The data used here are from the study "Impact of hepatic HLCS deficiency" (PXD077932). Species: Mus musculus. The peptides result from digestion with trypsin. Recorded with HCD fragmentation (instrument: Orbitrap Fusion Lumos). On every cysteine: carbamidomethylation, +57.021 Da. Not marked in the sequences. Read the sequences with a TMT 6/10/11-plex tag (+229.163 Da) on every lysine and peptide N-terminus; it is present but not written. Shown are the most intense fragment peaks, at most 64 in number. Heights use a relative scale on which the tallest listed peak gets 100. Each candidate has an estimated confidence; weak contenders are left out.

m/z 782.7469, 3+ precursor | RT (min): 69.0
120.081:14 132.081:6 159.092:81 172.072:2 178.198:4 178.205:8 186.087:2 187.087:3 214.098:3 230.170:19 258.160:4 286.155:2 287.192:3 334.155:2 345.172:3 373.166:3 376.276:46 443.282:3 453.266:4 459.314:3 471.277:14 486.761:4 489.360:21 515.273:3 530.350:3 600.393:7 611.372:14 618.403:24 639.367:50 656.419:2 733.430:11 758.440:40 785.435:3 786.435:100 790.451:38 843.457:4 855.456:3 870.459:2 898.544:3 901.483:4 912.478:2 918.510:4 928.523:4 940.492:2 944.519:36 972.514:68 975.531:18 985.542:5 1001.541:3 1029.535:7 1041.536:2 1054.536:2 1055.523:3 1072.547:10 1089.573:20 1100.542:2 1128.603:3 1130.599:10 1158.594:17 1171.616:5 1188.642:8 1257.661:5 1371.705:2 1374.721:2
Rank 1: GPSPAFWWVNGQGDEIK (99%)
PTMs: only the fixed ones | Error: -0.9 ppm | Explained intensity: 89% | Cleavages seen: 14 of 16 | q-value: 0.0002 | Protein match: Acyl-coenzyme A synthetase ACSM1, mitochondrial (Acsm1, Q91VA0) | Residues: 65-81 | Taxon: Mus musculus | Measured neutral mass: 2345.219 Da
What each peak is: imm(F) (120.08); imm(W) (159.09); int. NG (172.07); int. GQ (186.09); cleaved tag (230.17); int. WV-CO (258.16); int. WV (286.16); b1 (287.19); int. FW (334.16); int. WW-CO (345.17); int. WW (373.17); y1 (376.28); a3 (443.28); b3-H2O (453.27); b3 (471.28); y2 (489.36); y3-H2O (600.39); a5 (611.37); y3 (618.40); b5 (639.37); y4 (733.43); a6 (758.44); b6 (786.44); y5 (790.45); y6-NH3 (901.48); y6 (918.51); a7 (944.52); b7 (972.51); y7 (975.53); y8-NH3 (1072.55); y8 (1089.57); a8 (1130.60); b8 (1158.59); y9-NH3 (1171.62); y9 (1188.64); b9 (1257.66); b10 (1371.71); y10 (1374.72)